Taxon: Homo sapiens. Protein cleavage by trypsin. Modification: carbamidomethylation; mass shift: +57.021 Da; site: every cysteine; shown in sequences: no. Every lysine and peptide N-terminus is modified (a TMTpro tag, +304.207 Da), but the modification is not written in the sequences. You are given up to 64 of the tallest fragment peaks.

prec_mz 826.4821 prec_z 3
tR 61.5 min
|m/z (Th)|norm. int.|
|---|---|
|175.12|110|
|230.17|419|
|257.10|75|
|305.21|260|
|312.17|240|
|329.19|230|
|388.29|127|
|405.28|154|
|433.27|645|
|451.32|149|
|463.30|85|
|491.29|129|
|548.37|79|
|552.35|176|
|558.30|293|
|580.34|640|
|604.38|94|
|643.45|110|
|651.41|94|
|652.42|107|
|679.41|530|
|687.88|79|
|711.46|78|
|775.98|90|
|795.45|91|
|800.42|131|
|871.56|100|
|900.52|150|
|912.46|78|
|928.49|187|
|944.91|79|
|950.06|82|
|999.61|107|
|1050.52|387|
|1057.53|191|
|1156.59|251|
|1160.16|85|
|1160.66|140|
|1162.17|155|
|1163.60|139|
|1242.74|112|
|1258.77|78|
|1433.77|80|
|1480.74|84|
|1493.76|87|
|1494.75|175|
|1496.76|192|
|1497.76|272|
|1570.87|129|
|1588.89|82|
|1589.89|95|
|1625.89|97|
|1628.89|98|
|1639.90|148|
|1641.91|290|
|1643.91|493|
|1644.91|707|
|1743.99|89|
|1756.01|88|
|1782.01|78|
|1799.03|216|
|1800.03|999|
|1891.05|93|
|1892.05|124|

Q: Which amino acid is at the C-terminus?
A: Arginine [R].

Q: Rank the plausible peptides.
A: QFVPIKVEQIEAGTPGR
Conf.: firm

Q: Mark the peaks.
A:
m/z 175.12: y1
m/z 329.19: y3
m/z 558.30: y6
m/z 800.42: y8
m/z 928.49: y9
m/z 1057.53: y10
m/z 1156.59: y11
m/z 1588.89: y12
m/z 1799.03: y14
m/z 433.27: b1
m/z 580.34: b2
m/z 679.41: b3
m/z 312.17: y3-NH3
m/z 1570.87: y12-H2O
m/z 1782.01: y14-NH3
m/z 652.42: b6-H2O^2
m/z 405.28: a1
m/z 552.35: a2
m/z 651.41: a3
m/z 643.45: int PIK
m/z 871.56: int PIKVE
m/z 999.61: int PIKVEQ
m/z 305.21: whole tag
m/z 1589.89: y12 M+1

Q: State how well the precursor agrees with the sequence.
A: Taking 826.4839 as the calculated m/z, the error equals -2.2 ppm.

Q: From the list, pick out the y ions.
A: y1, y3, y6, y8, y9, y10, y11, y12 and y14.